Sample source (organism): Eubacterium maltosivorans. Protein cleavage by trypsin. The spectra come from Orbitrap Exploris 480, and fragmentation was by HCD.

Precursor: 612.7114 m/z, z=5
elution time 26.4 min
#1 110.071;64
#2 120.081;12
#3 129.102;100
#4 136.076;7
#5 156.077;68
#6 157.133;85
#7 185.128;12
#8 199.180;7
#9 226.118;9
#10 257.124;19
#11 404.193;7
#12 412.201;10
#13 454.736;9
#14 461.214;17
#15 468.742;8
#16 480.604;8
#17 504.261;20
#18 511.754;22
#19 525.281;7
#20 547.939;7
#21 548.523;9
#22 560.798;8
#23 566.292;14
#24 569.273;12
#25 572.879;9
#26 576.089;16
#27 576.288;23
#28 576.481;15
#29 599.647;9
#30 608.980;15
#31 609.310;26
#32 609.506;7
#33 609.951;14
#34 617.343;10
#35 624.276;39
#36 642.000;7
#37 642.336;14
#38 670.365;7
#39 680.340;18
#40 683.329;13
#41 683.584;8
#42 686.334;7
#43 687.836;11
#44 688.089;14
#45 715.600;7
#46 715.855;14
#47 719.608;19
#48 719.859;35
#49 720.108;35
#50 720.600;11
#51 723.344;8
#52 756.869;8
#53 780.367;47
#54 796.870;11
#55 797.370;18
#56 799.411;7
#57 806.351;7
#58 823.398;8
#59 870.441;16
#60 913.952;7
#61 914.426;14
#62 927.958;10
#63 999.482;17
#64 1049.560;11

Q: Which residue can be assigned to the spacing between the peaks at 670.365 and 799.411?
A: Between the peaks lies a gap of 129.046, matching glutamate (E), for which the residue mass is 129.043.

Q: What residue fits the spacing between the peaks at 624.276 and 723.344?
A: The peaks are 99.068 apart, matching valine (V) with residue mass 99.068.

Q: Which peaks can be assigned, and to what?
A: 110.071 = immonium H | 120.081 = immonium F | 136.076 = immonium Y | 156.077 = y1 | 157.133 = a2 | 185.128 = b2 | 257.124 = y2 | 404.193 = y3 | 454.736 = y8²⁺ | 461.214 = y4 | 504.261 = b9²⁺ | 511.754 = y9²⁺ | 560.798 = b10²⁺ | 566.292 = b16³⁺ | 608.980 = b17³⁺ | 609.310 = prec-NH3⁵⁺ | 609.506 = prec-NH3⁵⁺ 13C | 617.343 = b11²⁺ | 624.276 = y5 | 642.000 = b18³⁺ | 642.336 = b18³⁺ 13C | 670.365 = b6 | 723.344 = y6 | 780.367 = y7 | 796.870 = y15²⁺ | 797.370 = y15²⁺ 13C | 799.411 = b7

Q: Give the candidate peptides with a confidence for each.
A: AIKELDEAHILPHGGDQVNNKGVYGFTH
Confidence: 0.99

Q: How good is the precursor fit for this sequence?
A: Taking 612.7125 as the calculated m/z, the error equals -1.8 ppm.